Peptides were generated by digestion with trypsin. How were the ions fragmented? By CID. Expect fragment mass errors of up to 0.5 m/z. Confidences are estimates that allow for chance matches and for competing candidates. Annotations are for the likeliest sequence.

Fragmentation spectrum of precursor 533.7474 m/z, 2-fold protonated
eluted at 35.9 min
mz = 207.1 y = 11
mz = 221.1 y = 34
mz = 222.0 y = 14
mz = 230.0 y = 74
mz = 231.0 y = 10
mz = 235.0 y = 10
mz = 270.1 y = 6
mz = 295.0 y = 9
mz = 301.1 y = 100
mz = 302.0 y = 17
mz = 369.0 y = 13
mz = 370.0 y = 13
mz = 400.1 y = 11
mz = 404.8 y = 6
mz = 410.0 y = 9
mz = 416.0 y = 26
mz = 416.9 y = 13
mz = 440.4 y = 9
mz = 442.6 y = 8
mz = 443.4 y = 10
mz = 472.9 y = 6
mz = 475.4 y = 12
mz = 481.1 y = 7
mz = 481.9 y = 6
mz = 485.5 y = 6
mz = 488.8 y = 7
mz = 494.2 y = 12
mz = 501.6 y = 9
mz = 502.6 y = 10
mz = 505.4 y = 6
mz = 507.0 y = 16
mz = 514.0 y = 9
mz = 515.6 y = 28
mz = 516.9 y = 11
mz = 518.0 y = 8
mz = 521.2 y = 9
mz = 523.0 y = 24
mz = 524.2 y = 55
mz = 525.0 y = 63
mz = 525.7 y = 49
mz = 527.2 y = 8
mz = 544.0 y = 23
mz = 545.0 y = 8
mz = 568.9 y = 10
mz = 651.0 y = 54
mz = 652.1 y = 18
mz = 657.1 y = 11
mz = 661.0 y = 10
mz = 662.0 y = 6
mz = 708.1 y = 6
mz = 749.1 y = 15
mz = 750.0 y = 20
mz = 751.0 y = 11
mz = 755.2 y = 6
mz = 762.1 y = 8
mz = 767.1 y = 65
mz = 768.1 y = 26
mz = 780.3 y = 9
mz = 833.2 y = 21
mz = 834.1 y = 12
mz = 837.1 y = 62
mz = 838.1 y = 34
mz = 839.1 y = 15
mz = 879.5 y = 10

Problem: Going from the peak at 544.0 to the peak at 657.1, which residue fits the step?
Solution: The difference is 113.1, which corresponds to leucine or isoleucine (L/I), residue mass 113.1.

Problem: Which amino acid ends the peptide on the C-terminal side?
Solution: Asparagine (N).

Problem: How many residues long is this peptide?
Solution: 9 residues long.

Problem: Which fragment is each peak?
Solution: 230.0 [y2 +PN], 416.0 [y4 +GE], 544.0 [y5 +Q], 657.1 [y6 +I], 410.0 [b3 +YM(ox)V], 523.0 [b4 +I], 651.0 [b5 +Q], 708.1 [b6 +G], 837.1 [b7 +E], 527.2 [y5-NH3], 545.0 [y5 13C], 652.1 [b5 13C], 838.1 [b7 13C]

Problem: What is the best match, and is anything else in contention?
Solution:
- YM(ox)VIQGEPN	probable

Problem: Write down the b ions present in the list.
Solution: b3, b4, b5, b6 and b7.

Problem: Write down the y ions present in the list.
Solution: y2, y4, y5 and y6.